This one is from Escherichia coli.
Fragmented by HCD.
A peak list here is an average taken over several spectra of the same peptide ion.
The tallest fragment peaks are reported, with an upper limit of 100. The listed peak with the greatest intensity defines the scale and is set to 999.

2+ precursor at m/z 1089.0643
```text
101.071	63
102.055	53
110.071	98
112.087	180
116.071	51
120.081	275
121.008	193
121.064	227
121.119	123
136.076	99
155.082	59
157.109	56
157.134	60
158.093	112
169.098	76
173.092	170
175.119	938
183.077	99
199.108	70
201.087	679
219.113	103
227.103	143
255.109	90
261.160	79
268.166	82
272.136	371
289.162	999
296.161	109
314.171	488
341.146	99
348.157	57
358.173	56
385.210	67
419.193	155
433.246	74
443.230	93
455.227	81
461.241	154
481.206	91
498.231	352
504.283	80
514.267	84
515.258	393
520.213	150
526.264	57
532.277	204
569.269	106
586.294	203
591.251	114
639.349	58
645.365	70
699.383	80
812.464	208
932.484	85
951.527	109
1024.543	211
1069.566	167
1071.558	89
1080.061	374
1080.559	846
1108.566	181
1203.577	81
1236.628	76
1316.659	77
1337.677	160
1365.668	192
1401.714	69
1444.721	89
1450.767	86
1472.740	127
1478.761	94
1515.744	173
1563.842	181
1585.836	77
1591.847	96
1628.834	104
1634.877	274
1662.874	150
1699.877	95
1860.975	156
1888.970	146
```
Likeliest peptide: EAIFALAQIEQELIAPENR with a sodium ion in place of a proton (+21.982 Da); the site is not settled
Probability: 0.99
Organism: Escherichia coli
Matched peaks:
y2 289.162
y1 175.119
parent-17^2 1080.559
b2 201.087
b3 314.171
y4 515.258
parent-18^2 1080.061
y2-17 272.136
y4-17 498.231
immonium F 120.081
a15 1634.877
y18^2 1024.543
y7 812.464
b5 532.277
y5 586.294
b12 1365.668
a14 1563.842
b10 1108.566
immonium R-17 112.087
y13-17 1515.744
a2 173.092
y9 1069.566
a12 1337.677
a17 1860.975
b4 461.241
b15 1662.874
b17 1888.970
internal-PE 227.103
y1-17 158.093
b3-18 296.161
y5-17 569.269
y14-17 1628.834
internal-FA 219.113
b2-18 183.077
internal-PEN 341.146
b14 1591.847
y15-17 1699.877
b13 1478.761
b4-18 443.230
a13 1450.767
y16^2 932.484
b5-18 514.267
a5 504.283
y6 699.383
internal-IF 261.160
y11-17 1316.659
internal-AP 169.098
b11 1236.628
a4 433.246
internal-PE-28 199.108
b6 645.365
immonium Q 101.071
y1-18 157.109
a1 102.055